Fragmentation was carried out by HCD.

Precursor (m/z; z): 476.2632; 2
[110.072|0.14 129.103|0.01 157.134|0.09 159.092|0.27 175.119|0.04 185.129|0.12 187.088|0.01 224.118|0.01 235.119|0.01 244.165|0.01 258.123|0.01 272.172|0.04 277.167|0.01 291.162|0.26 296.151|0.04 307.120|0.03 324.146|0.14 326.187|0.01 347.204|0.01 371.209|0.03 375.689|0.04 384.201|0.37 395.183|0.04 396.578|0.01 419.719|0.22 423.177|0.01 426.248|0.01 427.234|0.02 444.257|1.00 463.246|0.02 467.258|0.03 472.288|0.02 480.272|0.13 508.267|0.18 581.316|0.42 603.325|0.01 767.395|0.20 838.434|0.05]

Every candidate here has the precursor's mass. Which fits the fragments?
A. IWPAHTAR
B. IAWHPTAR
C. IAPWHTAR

The answer is B, IAWHPTAR.

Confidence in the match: 99%
Peak annotations:
175.119	y1
347.204	y3
444.257	y4
581.316	y5
291.162	y5^2
767.395	y6
384.201	y6^2
838.434	y7
419.719	y7^2
185.129	b2
371.209	b3
508.267	b4
426.248	y4-H2O
427.234	y4-NH3
375.689	y6-NH3^2
157.134	a2
480.272	a4
467.258	p-H2O^2
235.119	int HP
258.123	int AW
296.151	int WH-CO
324.146	int WH
395.183	int AWH
110.072	imm. H
159.092	imm. W